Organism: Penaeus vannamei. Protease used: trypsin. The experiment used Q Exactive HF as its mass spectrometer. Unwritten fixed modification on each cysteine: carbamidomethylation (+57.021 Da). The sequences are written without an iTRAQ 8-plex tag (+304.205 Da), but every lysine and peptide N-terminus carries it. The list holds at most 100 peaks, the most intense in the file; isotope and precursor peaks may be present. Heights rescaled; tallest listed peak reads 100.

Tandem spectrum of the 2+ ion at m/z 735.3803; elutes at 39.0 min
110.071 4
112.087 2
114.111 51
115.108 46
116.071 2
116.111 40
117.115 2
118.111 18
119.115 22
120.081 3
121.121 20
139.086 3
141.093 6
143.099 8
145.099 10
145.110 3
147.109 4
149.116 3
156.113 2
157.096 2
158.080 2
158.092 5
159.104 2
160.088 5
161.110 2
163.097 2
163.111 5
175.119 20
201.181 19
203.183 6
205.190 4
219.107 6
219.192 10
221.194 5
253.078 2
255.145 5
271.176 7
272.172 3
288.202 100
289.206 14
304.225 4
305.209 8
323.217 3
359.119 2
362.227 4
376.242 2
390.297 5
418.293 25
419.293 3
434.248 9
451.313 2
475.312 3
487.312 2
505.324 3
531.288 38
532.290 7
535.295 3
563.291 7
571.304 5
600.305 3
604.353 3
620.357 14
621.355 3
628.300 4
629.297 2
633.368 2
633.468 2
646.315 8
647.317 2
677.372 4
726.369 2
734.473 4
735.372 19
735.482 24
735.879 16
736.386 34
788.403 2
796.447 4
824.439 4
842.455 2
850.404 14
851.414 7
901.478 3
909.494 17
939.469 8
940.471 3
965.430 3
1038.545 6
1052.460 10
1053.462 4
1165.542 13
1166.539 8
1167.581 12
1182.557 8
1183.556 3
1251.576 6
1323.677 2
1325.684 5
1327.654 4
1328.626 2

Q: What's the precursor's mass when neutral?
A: 1468.746 Da, obtained as 2 × (m/z − 1.00728).

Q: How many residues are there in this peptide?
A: 11 residues in total.

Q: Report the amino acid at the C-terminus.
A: The residue is arginine (R).

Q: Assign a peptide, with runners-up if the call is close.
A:
1) LSDGFN(deam)GADLR	99%

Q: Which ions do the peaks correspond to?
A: 288.202 y(2), 114.111 tag reporter, 115.108 tag reporter, 116.111 tag reporter, 531.288 y(5), 418.293 b(1), 119.115 tag reporter, 175.119 y(1), 121.121 tag reporter, 118.111 tag reporter, 289.206 y(2) 13C, 620.357 b(3), 850.404 y(8), 1165.542 b(9)-NH3, 1052.460 y(10), 1166.539 b(9)-NH3 13C, 939.469 b(6), 1182.557 b(9), 646.315 y(6), 532.290 y(5) 13C, 851.414 y(8) 13C, 271.176 y(2)-NH3, 390.297 a(1), 158.092 y(1)-NH3, 677.372 b(4), 628.300 y(6)-H2O, 824.439 b(5), 796.447 a(5), 1053.462 y(10) 13C, 621.355 b(3) 13C, 1183.556 b(9) 13C, 965.430 y(9), 940.471 b(6) 13C, 505.324 b(2), 419.293 b(1) 13C, 487.312 b(2)-H2O, 629.297 y(6)-H2O 13C, 117.115 tag reporter, 359.119 internal N(deam)GAD, 112.087 imm(R-NH3), 726.369 precursor-H2O^2, 647.317 y(6) 13C